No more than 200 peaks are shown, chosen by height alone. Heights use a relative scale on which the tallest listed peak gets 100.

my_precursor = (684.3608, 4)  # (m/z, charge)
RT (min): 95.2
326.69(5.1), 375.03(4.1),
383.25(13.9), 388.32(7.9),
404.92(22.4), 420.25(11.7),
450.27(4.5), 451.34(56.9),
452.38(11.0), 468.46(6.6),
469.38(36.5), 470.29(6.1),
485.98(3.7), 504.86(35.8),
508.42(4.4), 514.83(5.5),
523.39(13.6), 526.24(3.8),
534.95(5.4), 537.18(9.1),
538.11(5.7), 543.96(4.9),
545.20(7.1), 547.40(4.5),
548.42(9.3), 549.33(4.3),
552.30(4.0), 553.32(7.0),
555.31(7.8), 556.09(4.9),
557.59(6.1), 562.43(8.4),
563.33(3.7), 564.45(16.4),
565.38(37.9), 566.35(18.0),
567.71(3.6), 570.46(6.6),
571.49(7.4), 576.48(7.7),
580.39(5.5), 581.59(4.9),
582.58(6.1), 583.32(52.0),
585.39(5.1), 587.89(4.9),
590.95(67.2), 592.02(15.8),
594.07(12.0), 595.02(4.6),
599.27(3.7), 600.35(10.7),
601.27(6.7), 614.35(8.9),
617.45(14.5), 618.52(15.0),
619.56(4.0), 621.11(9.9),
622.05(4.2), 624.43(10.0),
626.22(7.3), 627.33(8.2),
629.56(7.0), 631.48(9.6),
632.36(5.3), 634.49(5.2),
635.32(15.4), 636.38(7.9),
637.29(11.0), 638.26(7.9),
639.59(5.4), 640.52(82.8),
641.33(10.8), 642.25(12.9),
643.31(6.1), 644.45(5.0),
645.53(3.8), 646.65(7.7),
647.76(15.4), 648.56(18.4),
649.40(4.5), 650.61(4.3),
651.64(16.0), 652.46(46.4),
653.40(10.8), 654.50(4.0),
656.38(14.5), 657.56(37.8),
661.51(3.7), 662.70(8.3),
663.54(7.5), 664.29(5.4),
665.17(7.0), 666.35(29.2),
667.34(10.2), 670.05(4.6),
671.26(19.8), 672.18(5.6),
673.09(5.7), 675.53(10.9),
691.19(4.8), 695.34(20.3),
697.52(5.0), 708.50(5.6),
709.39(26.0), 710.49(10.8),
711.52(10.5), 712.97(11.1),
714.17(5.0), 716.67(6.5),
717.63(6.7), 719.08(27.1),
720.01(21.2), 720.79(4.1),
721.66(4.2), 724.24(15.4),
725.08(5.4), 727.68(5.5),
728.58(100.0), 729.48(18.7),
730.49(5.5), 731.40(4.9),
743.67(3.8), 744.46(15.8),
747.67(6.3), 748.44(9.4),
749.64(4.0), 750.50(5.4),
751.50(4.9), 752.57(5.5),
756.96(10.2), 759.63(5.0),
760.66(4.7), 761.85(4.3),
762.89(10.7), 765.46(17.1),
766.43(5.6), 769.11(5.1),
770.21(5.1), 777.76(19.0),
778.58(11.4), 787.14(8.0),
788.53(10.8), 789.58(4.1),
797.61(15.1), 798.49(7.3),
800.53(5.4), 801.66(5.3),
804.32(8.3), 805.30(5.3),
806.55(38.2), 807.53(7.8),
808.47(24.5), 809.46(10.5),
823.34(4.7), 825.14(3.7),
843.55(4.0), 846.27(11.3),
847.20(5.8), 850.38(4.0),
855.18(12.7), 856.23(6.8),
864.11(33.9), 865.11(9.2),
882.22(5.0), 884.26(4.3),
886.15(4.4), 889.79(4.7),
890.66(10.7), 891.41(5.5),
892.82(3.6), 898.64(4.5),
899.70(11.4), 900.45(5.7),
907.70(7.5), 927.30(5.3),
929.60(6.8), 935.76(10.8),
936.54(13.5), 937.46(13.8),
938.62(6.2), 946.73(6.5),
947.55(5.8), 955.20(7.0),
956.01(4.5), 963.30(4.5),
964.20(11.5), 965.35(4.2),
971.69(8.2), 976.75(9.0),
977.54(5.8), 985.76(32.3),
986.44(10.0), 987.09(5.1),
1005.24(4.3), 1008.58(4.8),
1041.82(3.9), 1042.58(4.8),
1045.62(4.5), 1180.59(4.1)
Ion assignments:
  451.34 y1
  565.38 y2
  652.46 y3
  765.46 y4
  728.58 y10++
  806.55 y12++
  864.11 y13++
  899.70 y14++
  964.20 y15++
  523.39 b2
  709.39 b3
  808.47 b4
  937.46 b5
  469.38 b5++
  1008.58 b6
  504.86 b6++
  1180.59 b8
  590.95 b8++
  640.52 b9++
  985.76 b15++
  748.44 y4-NH3
  566.35 y2 13C
  653.40 y3 13C
  710.49 b3 13C
  749.64 y4-NH3 13C
  766.43 y4 13C
  809.46 b4 13C
  938.62 b5 13C
Candidate: [+304.2071]-FAWVEADGVNC[+57.0215]IM[+15.9949]GVLSNK[+304.2071]
P(correct): 0.99
PTMs: a TMTpro tag on the N-terminus, carbamidomethylation on C11, oxidation on M13 and a TMTpro tag on K19
Elemental formula: C109[13C]14H194N26[15N]4O35S2
Error: +0.9 ppm
Bond coverage: 12 of 18
Measured neutral mass: 2733.414 Da

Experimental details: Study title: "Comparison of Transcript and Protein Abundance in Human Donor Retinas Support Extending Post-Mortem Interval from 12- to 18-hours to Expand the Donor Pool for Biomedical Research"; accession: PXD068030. Sample organism: Homo sapiens. The sample was digested using trypsin. The mass spectrometer used was Orbitrap Eclipse, with CID as the fragmentation method. Low-resolution MS/MS; allow 0.5 m/z on fragment masses.